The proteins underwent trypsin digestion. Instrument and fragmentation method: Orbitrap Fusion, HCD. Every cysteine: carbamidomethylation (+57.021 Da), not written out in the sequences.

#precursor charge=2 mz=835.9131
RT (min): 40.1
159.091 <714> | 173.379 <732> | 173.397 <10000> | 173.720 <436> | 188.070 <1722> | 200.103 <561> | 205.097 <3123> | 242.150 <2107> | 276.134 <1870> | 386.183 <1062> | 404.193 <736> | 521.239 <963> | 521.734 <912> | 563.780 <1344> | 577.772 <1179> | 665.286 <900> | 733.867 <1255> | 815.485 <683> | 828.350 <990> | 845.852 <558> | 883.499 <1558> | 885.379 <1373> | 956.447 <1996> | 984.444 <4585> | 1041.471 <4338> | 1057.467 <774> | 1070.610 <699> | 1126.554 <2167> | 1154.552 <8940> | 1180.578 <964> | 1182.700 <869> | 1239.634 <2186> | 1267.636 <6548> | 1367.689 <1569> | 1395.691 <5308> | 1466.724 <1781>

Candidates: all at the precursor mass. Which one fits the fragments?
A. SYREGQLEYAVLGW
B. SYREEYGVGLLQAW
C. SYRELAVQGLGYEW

SYREEYGVGLLQAW, listed as B. How many b and y ions match? 3 for A, 15 for B and 3 for C.

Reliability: 99%
Explained peaks:
* 159.091 = imm W
* 200.103 = internal QA
* 205.097 = y1
* 242.150 = internal LQ
* 276.134 = y2
* 386.183 = y3-H2O
* 404.193 = y3
* 521.239 = b9 2+
* 577.772 = b10 2+
* 665.286 = b5
* 733.867 = b13 2+
* 828.350 = b6
* 885.379 = b7
* 956.447 = a8
* 984.444 = b8
* 1041.471 = b9
* 1126.554 = a10
* 1154.552 = b10
* 1239.634 = a11
* 1267.636 = b11
* 1367.689 = a12
* 1395.691 = b12
* 1466.724 = b13